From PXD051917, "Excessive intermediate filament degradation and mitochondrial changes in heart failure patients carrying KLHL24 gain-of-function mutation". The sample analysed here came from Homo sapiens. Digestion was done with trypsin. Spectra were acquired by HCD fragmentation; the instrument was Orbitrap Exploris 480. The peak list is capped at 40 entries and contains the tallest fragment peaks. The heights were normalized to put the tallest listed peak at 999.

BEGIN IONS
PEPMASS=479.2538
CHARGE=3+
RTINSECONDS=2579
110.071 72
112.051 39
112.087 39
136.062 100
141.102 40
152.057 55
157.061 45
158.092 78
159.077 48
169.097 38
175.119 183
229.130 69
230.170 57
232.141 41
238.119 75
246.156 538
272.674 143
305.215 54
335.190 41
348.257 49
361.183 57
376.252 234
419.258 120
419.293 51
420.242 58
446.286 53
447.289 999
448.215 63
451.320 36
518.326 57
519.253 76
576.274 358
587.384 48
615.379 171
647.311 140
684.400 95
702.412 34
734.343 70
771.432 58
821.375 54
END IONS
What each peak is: 175.12 is y1, 246.16 is y2, 361.18 is y3, 448.22 is y4, 519.25 is y5, 576.27 is y6, 647.31 is y7, 734.34 is y8, 821.38 is y9, 376.25 is b1, 447.29 is b2, 615.38 is b4, 702.41 is b5, 158.09 is y1-NH3, 229.13 is y2-NH3, 684.40 is b5-H2O, 771.43 is b6-H2O, 348.26 is a1, 419.29 is a2, 587.38 is a4, 141.10 is int. AP-CO, 159.08 is int. AS, 169.10 is int. AP, 112.09 is imm. R-NH3, 305.22 is tag ion
Best hit: [TMTpro]-AAPASSAGASDAR
Confidence: very strong, 99%
Modifications: a TMTpro tag on the N-terminus
Elemental formula: C52[13C]7H99N17[15N]2O22
Mass error: +0.6 ppm
Matched intensity: 79%
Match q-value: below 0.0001
Source protein: Lysophosphatidylcholine acyltransferase 1 (LPCAT1, Q8NF37)